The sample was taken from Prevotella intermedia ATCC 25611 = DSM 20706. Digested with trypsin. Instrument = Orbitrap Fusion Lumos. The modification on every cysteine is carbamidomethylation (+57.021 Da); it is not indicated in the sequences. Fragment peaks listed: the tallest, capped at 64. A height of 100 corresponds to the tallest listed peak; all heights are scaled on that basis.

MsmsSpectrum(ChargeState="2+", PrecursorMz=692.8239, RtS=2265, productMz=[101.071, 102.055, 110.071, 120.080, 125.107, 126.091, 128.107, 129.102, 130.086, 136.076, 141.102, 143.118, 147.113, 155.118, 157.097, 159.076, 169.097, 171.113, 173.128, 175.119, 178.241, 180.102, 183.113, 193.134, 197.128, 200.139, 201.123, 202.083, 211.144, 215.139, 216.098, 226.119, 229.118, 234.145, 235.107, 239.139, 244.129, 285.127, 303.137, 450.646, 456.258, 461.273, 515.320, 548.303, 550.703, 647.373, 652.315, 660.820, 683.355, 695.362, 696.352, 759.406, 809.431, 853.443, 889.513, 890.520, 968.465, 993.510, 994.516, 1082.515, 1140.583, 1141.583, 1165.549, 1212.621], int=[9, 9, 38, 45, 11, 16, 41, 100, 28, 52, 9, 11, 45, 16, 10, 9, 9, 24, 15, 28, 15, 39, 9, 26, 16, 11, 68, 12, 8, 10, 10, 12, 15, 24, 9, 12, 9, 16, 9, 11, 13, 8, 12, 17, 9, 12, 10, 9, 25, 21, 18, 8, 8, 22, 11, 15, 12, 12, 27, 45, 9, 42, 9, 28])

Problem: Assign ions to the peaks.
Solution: 147.11 y1 | 234.15 y2 | 461.27 y4 | 548.30 y5 | 853.44 y8 | 968.47 y9 | 1082.52 y10 | 303.14 b2 | 129.10 y1-H2O | 130.09 y1-NH3 | 1165.55 y11-CH4SO | 239.14 b2-CH4SO | 285.13 b2-H2O | 128.11 a1 | 660.82 prec-CH4SO++ | 120.08 imm(F)

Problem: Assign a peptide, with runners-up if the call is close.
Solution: (ac)-LM(ox)NDGTFSNLSK - 85%